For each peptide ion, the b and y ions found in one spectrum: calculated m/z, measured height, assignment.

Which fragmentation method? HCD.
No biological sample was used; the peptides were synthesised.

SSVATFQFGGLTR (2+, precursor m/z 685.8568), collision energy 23
175.071[14] = b(2)
175.119[10] = y(1)
274.140[61] = b(3)
276.167[19] = y(2)
345.177[56] = b(4)
389.251[7] = y(3)
389.714[2] = y(7)²⁺
446.225[26] = b(5)
446.272[13] = y(4)
463.248[8] = y(8)²⁺
503.294[69] = y(5)
513.772[11] = y(9)²⁺
549.291[24] = y(10)²⁺
593.293[9] = b(6)
598.825[34] = y(11)²⁺
642.341[2] = y(12)²⁺
650.362[85] = y(6)
721.352[10] = b(7)
778.421[90] = y(7)
868.420[8] = b(8)
925.489[100] = y(8)
982.463[1] = b(10)
1026.537[100] = y(9)
1095.547[2] = b(11)
1097.574[73] = y(10)
1196.642[6] = y(11)

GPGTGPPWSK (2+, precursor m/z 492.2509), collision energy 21
147.113[15] = y(1)
155.081[26] = b(2)
212.103[20] = b(3)
234.145[16] = y(2)
313.151[45] = b(4)
370.172[28] = b(5)
386.703[2] = y(7)²⁺
415.214[2] = y(8)²⁺
420.224[6] = y(3)
463.740[37] = y(9)²⁺
467.225[1] = b(6)
517.277[7] = y(4)
614.330[64] = y(5)
671.351[100] = y(6)
750.357[9] = b(8)
772.399[25] = y(7)
829.420[70] = y(8)
837.389[13] = b(9)

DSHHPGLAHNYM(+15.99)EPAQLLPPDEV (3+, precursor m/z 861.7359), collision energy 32
118.086[1] = y(1)
247.129[2] = y(2)
340.125[9] = b(3)
362.156[2] = y(3)
408.193[1] = b(8)²⁺
459.209[17] = y(4)
477.184[12] = b(4)
533.744[1] = b(10)²⁺
556.261[100] = y(5)
615.276[3] = b(11)²⁺
669.345[1] = y(6)
688.794[3] = b(12)²⁺
744.342[3] = b(7)
753.315[11] = b(13)²⁺
801.841[3] = b(14)²⁺
815.379[2] = b(8)
837.360[11] = b(15)²⁺
901.389[20] = b(16)²⁺
952.438[2] = b(9)
957.931[10] = b(17)²⁺
1014.473[2] = b(18)²⁺
1066.481[1] = b(10)
1229.545[1] = b(11)
1505.623[1] = b(13)

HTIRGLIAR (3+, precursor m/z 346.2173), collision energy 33
175.119[52] = y(1)
239.114[10] = b(2)
246.156[18] = y(2)
254.653[2] = b(4)²⁺
283.164[2] = b(5)²⁺
339.706[5] = b(6)²⁺
343.227[7] = y(6)²⁺
352.198[1] = b(3)
359.240[20] = y(3)
396.248[1] = b(7)²⁺
399.769[24] = y(7)²⁺
450.293[100] = y(8)²⁺
472.324[5] = y(4)
529.346[43] = y(5)
678.405[3] = b(6)
791.489[1] = b(7)

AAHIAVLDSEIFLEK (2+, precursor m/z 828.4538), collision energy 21
147.113[7] = y(1)
276.155[8] = y(2)
280.140[58] = b(3)
389.239[8] = y(3)
393.224[61] = b(4)
464.262[47] = b(5)
536.308[9] = y(4)
563.330[45] = b(6)
634.338[6] = b(12)²⁺
649.392[5] = y(5)
676.414[30] = b(7)
755.401[6] = b(14)²⁺
757.417[100] = y(13)²⁺
778.435[7] = y(6)
791.441[16] = b(8)
865.467[16] = y(7)
980.494[43] = y(8)
1007.516[8] = b(10)
1093.578[57] = y(9)
1120.600[13] = b(11)
1192.646[45] = y(10)
1263.683[90] = y(11)
1267.668[7] = b(12)
1376.767[29] = y(12)
1380.752[6] = b(13)
1509.795[7] = b(14)

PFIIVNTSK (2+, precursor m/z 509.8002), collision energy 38
147.113[88] = y(1)
225.121[20] = y(4)²⁺
234.145[35] = y(2)
245.128[100] = b(2)
335.193[38] = y(3)
358.213[27] = b(3)
449.235[37] = y(4)
548.304[36] = y(5)
661.388[43] = y(6)
774.472[35] = y(7)
921.540[24] = y(8)

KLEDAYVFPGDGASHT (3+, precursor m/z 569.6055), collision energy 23
257.124[1] = y(2)
344.156[1] = y(3)
360.682[1] = b(6)²⁺
371.162[100] = y(8)²⁺
410.216[7] = b(7)²⁺
415.194[1] = y(4)
444.696[24] = y(9)²⁺
472.215[4] = y(5)
483.750[3] = b(8)²⁺
486.256[1] = b(4)
494.230[1] = y(10)²⁺
532.277[1] = b(9)²⁺
557.293[3] = b(5)
560.787[1] = b(10)²⁺
587.242[4] = y(6)
644.263[10] = y(7)
720.356[18] = b(6)
741.316[64] = y(8)
819.425[58] = b(7)
888.385[6] = y(9)
966.493[29] = b(8)
987.453[1] = y(10)

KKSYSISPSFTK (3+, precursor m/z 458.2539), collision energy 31
129.102[74] = b(2)²⁺
147.113[27] = y(1)
248.160[14] = y(2)
254.150[4] = b(4)²⁺
290.160[51] = y(5)²⁺
333.676[21] = y(6)²⁺
344.229[6] = b(3)
354.208[4] = b(6)²⁺
395.229[9] = y(3)
397.724[5] = b(7)²⁺
482.261[30] = y(4)
579.314[100] = y(5)
594.325[19] = b(5)
666.346[65] = y(6)
707.409[12] = b(6)
779.430[5] = y(7)
794.441[4] = b(7)

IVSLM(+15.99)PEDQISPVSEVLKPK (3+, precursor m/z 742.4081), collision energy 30
147.113[3] = y(1)
213.160[40] = b(2)
244.166[42] = y(2)
300.192[21] = b(3)
372.261[17] = y(3)
400.747[2] = y(7)²⁺
413.276[8] = b(4)
450.282[1] = y(8)²⁺
485.345[8] = y(4)
498.808[31] = y(9)²⁺
542.324[21] = y(10)²⁺
560.311[24] = b(5)
584.413[7] = y(5)
598.866[1] = y(11)²⁺
662.895[1] = y(12)²⁺
713.456[5] = y(6)
720.409[4] = y(13)²⁺
784.930[3] = y(14)²⁺
786.407[3] = b(7)
800.488[27] = y(7)
833.457[100] = y(15)²⁺
899.556[6] = y(8)
901.434[3] = b(8)
906.974[19] = y(16)²⁺
963.516[3] = y(17)²⁺
996.609[51] = y(9)
1007.032[21] = y(18)²⁺
1029.492[14] = b(9)
1056.567[4] = y(19)²⁺
1083.641[40] = y(10)
1142.576[2] = b(10)
1196.725[7] = y(11)
1229.608[2] = b(11)
1324.783[4] = y(12)
1439.810[4] = y(13)
1665.906[7] = y(15)

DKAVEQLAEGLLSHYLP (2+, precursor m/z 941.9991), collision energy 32
116.071[26] = y(1)
229.155[17] = y(2)
244.129[48] = b(2)
315.166[56] = b(3)
414.235[49] = b(4)
521.264[11] = b(10)²⁺
529.277[8] = y(4)
543.277[25] = b(5)
577.806[5] = b(11)²⁺
616.309[8] = y(5)
671.336[31] = b(6)
677.864[7] = b(13)²⁺
729.393[8] = y(6)
746.394[80] = b(14)²⁺
784.420[49] = b(7)
820.438[4] = y(15)²⁺
827.925[100] = b(15)²⁺
855.457[19] = b(8)
884.467[45] = b(16)²⁺
884.486[45] = y(16)²⁺
899.499[7] = y(8)
984.500[42] = b(9)
1041.521[13] = b(10)
1099.578[12] = y(10)
1154.605[16] = b(11)
1267.689[16] = b(12)
1340.721[7] = y(12)
1354.721[30] = b(13)